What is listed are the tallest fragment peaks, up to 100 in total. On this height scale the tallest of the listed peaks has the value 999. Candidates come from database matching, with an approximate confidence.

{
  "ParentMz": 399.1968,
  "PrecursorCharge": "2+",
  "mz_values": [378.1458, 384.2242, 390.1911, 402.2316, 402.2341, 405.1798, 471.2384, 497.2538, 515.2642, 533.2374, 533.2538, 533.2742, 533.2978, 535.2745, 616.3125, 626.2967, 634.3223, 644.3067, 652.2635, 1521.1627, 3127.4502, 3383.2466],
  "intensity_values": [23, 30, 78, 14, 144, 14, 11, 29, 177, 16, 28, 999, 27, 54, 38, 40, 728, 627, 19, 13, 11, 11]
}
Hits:
1) YTMPTGK (secure, 99%)
Mods: none
Molecular formula: C35H56N8O11S
Species: Clostridioides difficile
Stretches of unproven order: P4-K7
Peak assignments: b3-H2O (378.15), y4-H2O (384.22), parent-H2O 2+ (390.19), y4 (402.23), y5-H2O (515.26), y5 (533.27), y6-H2O (616.31), y6 (634.32)

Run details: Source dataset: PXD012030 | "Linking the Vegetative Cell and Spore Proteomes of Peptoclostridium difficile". Sample organism: Clostridioides difficile 630. Bead-beating lysis, reduction/alkylation, Lys-C/trypsin digestion, C18 desalting, ZIC-HILIC fractionation into 10 fractions; nanoLC C18 (120 min gradient) on Apex Ultra 7 T FT-ICR, data-dependent MS/MS; 15N metabolic labelling of vegetative cells. The sample: strain: 630; method: 15N metabolic labelling; ZIC-HILIC fractionation; nanoLC FT-ICR MS/MS. The peptides result from digestion with trypsin.